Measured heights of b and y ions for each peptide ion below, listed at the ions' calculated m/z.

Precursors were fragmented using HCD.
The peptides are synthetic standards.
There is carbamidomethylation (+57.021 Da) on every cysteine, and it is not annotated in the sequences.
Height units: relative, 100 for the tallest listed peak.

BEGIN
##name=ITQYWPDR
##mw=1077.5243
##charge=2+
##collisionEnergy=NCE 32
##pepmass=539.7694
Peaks
* 175.119 32 y(1)
* 215.139 19 b(2)
* 287.143 3 y(4) 2+
* 290.146 3 y(2)
* 343.198 6 b(3)
* 368.674 1 y(5) 2+
* 387.199 82 y(3)
* 432.704 1 y(6) 2+
* 483.227 2 y(7) 2+
* 506.261 3 b(4)
* 573.278 67 y(4)
* 692.340 2 b(5)
* 736.341 100 y(5)
* 789.393 1 b(6)
* 864.400 63 y(6)
* 965.448 37 y(7)
END

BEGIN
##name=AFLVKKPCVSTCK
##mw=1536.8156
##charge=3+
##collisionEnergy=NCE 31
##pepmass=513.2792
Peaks
* 147.113 13 y(1)
* 219.113 59 b(2)
* 307.143 7 y(2)
* 332.197 22 b(3)
* 408.191 5 y(3)
* 426.191 11 y(7) 2+
* 431.265 1 b(4)
* 490.239 29 y(8) 2+
* 495.223 14 y(4)
* 554.286 63 y(9) 2+
* 594.292 7 y(5)
* 603.820 81 y(10) 2+
* 660.362 100 y(11) 2+
* 696.362 4 b(12) 2+
* 733.897 8 y(12) 2+
* 754.322 5 y(6)
* 851.375 80 y(7)
* 979.470 19 y(8)
* 1107.565 7 y(9)
END

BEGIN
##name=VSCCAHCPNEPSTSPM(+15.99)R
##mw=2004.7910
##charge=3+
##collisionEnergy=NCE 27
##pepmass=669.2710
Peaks
* 175.119 3 y(1)
* 187.108 13 b(2)
* 396.189 72 y(7) 2+
* 419.207 10 y(3)
* 438.151 3 b(7) 2+
* 506.239 10 y(4)
* 507.169 2 b(4)
* 543.699 15 b(9) 2+
* 566.259 6 y(10) 2+
* 607.287 17 y(5)
* 608.221 38 b(10) 2+
* 646.274 4 y(11) 2+
* 656.747 3 b(11) 2+
* 694.319 20 y(6)
* 714.803 3 y(12) 2+
* 715.265 7 b(6)
* 750.322 4 y(13) 2+
* 791.372 100 y(7)
* 830.337 11 y(14) 2+
* 875.296 14 b(7)
* 910.353 19 y(15) 2+
* 920.414 5 y(8)
* 953.869 22 y(16) 2+
* 1086.391 7 b(9)
* 1131.510 5 y(10)
* 1215.434 34 b(10)
END

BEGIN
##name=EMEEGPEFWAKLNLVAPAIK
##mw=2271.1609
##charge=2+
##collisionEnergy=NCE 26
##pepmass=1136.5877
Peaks
* 147.113 21 y(1)
* 260.197 4 y(2)
* 428.287 100 y(4)
* 499.324 54 y(5)
* 598.392 6 y(6)
* 711.476 4 y(7)
* 802.292 4 b(7)
* 825.519 14 y(8)
* 848.993 18 y(15) 2+
* 877.504 48 y(16) 2+
* 922.948 16 b(16) 2+
* 938.603 17 y(9)
* 942.025 34 y(17) 2+
* 949.361 8 b(8)
* 1006.546 14 y(18) 2+
* 1063.535 13 b(19) 2+
* 1066.698 15 y(10)
* 1072.066 5 y(19) 2+
* 1206.477 15 b(10)
* 1323.815 21 y(12)
* 1844.889 6 b(16)
END

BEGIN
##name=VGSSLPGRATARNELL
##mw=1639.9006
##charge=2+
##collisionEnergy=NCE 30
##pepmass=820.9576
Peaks
* 245.186 9 y(2)
* 331.161 14 b(4)
* 444.245 18 b(5)
* 444.251 18 y(8) 2+
* 577.325 23 b(12) 2+
* 599.339 19 y(11) 2+
* 655.881 9 y(12) 2+
* 698.868 100 b(14) 2+
* 755.410 43 b(15) 2+
* 887.495 21 y(8)
END

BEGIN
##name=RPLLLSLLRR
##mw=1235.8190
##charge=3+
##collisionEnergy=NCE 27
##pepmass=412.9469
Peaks
* 166.114 1 y(2) 2+
* 175.119 29 y(1)
* 222.656 3 y(3) 2+
* 240.668 1 b(4) 2+
* 254.161 1 b(2)
* 279.198 4 y(4) 2+
* 297.210 1 b(5) 2+
* 322.714 6 y(5) 2+
* 331.220 4 y(2)
* 340.726 3 b(6) 2+
* 367.245 11 b(3)
* 379.256 3 y(6) 2+
* 397.268 2 b(7) 2+
* 435.798 4 y(7) 2+
* 444.304 8 y(3)
* 453.810 1 b(8) 2+
* 480.329 31 b(4)
* 492.340 7 y(8) 2+
* 531.861 28 b(9) 2+
* 540.866 100 y(9) 2+
* 557.388 3 y(4)
* 593.413 10 b(5)
* 644.420 6 y(5)
* 680.445 8 b(6)
* 757.504 2 y(6)
* 793.529 3 b(7)
* 870.588 1 y(7)
* 906.614 3 b(8)
END